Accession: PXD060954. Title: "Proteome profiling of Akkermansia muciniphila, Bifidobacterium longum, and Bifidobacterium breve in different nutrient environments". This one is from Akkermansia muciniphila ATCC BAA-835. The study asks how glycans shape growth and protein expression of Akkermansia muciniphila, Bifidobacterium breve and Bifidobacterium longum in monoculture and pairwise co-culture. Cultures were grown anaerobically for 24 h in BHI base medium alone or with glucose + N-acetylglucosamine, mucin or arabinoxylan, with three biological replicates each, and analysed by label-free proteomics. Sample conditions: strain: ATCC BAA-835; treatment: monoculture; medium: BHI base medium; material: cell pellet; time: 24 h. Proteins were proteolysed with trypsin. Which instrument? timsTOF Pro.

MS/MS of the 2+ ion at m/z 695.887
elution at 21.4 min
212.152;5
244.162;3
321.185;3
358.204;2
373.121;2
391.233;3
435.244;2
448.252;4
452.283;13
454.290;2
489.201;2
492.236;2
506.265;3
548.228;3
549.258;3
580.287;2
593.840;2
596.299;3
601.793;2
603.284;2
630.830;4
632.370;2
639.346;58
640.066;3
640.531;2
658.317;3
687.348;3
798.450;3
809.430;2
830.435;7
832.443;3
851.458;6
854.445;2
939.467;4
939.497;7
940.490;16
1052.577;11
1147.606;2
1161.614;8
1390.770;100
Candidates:
* IPQLGSYALGFPK | very strong
Chemical formula: C67H103N15O17; Monoisotopic mass: 1389.7656 Da; Share of listed intensity explained: 70%; Cleavages seen: 8 of 12; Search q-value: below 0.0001; Source protein: PDZ domain-containing protein (Amuc_2107, B2UPN8); Location: 630-642; Organism: Akkermansia muciniphila; Observed mass: 1389.759 Da; Order taken from the database: P2-Q3, G5-Y7, P12-K13
Fragment matches: 1390.770 (precursor), 639.346 (y12 2+), 452.283 (b4), 1052.577 (y10), 830.435 (b8), 939.497 (y9), 448.252 (y4), 630.830 (y12-NH3 2+), 321.185 (b3-H2O), 244.162 (y2), 391.233 (y3), 632.370 (y6), 1147.606 (b11)